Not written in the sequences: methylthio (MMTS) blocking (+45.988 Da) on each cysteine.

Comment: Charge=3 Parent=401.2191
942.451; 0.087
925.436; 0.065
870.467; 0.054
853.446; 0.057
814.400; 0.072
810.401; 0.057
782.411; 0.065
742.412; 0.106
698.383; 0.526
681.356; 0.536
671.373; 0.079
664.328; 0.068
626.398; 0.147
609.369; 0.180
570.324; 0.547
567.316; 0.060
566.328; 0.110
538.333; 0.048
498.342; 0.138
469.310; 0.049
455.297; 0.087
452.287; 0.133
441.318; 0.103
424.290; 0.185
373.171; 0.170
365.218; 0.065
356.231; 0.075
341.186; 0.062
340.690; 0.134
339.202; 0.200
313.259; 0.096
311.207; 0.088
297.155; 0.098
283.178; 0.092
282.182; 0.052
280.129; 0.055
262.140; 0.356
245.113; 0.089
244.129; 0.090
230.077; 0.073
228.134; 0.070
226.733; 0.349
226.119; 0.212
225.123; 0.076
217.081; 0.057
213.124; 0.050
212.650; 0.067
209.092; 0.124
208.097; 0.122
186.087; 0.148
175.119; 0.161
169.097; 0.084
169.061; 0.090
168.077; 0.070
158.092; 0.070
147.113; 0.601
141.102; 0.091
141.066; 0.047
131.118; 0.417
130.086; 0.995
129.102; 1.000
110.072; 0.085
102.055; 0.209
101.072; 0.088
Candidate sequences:
1. QPALKATTEDK (toss-up, 55%)
2. QPALKATTDEK (long shot, 20%)
These differ by one swap of neighbours.
Observed mass: 1200.635 Da
Identified fragments (best match): [(101.072, "a1"), (102.055, "immonium E"), (129.102, "y1-H2O"), (130.086, "y1-NH3"), (147.113, "y1"), (209.092, "b2-NH3"), (226.119, "b2"), (244.129, "y2-H2O"), (245.113, "y2-NH3"), (262.140, "y2"), (280.129, "b3-NH3"), (282.182, "internal PAL"), (297.155, "b3"), (373.171, "y3-H2O"), (538.333, "b5"), (609.369, "b6"), (664.328, "y6")]

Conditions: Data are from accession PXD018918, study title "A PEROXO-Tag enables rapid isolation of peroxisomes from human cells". Species: Homo sapiens. The study introduces a peroxisome-targeted 3XHA epitope tag (PEROXO-Tag) and an anti-HA immunoprecipitation workflow for rapid isolation of peroxisomes from HEK293T cells, characterised by proteomics. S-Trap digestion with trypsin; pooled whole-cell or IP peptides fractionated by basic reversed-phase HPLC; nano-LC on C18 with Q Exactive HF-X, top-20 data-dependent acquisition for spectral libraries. Experimental condition: strain: HEK293T; material: whole-cell lysate; extract: none (whole-cell digest); pool: Control-PEROXO and HA-PEROXO cells combined, high pH fractionated. enzyme=trypsin. The measurements were made on Q Exactive HF-X.